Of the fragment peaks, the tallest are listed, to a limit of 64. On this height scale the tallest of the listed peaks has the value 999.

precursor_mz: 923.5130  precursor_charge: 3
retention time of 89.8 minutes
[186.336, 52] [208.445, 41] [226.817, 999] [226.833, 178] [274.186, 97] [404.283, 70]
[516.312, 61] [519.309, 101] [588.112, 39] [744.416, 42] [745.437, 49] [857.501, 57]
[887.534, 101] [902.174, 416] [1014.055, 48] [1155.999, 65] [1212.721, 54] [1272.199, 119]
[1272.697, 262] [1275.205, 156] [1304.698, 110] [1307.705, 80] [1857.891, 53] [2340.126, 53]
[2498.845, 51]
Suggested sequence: (+304.21)-VDM(+15.99)VDDK(+304.21)ELLELVELEVR (confidence 0.90)
PTMs: a TMTpro tag on the N-terminus, oxidation on M3 and a TMTpro tag on K7; Theoretical neutral mass: 2767.5174 Da; Explained intensity: 30%; Bond coverage: 8 of 17; Organism: Bdellovibrio bacteriovorus; Neutral mass: 2767.517 Da
Peak identities:
  274.186 y2
  404.283 b1
  516.312 y4
  519.309 b2
  744.416 y6
  857.501 y7
  887.534 y12^2+
  902.174 parent-CH4SO^3+
  1212.721 y10

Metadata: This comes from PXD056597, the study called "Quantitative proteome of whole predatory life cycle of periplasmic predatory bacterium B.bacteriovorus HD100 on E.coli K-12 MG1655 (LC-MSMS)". The specimen is from Bdellovibrio bacteriovorus HD100. Recorded for this sample: strain: HD100 and K-12 MG1655; material: cell pellet; genotype: wild type; medium: Ca/HEPES buffer. Enzyme: trypsin. The instrument was Orbitrap Fusion Lumos.